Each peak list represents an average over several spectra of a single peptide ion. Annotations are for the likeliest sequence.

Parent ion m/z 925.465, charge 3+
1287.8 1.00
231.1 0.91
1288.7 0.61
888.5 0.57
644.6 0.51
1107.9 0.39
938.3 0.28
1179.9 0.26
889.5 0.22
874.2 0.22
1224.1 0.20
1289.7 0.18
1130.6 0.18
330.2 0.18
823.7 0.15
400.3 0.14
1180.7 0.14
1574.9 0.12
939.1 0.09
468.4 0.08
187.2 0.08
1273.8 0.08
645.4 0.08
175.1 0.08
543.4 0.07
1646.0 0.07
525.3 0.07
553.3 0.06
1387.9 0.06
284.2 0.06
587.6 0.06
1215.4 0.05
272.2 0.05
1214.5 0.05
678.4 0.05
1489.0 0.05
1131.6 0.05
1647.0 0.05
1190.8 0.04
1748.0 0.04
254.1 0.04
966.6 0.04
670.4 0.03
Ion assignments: 175.1 is y1 | 888.5 is y8 | 1190.8 is y11 | 1287.8 is y12 | 1574.9 is y15 | 1646.0 is y16 | 823.7 is y16++ | 874.2 is y17++ | 938.3 is y18++ | 1107.9 is y21++ | 1179.9 is y23++ | 231.1 is b2 | 330.2 is b3 | 644.6 is b13++ | 272.2 is y2-NH3 | 400.3 is b4-NH3 | 889.5 is y8 iso1 | 1288.7 is y12 iso1 | 1647.0 is y16 iso1
Proposed peptides:
1) TEVSSGPELQTASTVPSSKPNVSTTNR: 99%
Modified residues: none; Monoisotopic mass: 2773.3730 Da; Order taken from the database: T1-E2, S5-G6, P7-L9, T14-V15, S17-K19, P20-N26

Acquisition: Species of origin: Zea mays. Fragmented by HCD. Fragment tolerance: 0.5 m/z.